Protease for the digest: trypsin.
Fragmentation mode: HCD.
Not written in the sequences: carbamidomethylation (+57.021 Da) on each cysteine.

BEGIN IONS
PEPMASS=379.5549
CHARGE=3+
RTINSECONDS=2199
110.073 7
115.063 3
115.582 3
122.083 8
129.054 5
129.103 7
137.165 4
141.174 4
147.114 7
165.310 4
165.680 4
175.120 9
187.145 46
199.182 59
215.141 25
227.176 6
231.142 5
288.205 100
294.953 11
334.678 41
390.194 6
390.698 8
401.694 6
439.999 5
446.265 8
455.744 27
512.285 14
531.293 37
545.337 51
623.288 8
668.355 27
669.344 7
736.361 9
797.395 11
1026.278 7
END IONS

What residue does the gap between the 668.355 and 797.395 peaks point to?
Observed difference: 129.040. Matching residue: glutamate (E). Residue mass: 129.043.

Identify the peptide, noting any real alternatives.
* LLIEHGADIR - 99%

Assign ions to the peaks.
H immonium 110.073
y1 175.120
a2 199.182
b2 227.176
y2 288.205
y6++ 334.678
y7-H2O++ 390.194
y8++ 455.744
y9++ 512.285
y5 531.293
y6 668.355
y7 797.395

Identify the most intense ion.
m/z 288.205 is identified as y2, representing the last 2 residues (IR), charge 1+.

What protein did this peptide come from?
Transient receptor potential cation channel subfamily V member 5 (TRPV5, Q9NQA5), residues 181 to 190; it is shared, with other genes numbering 1.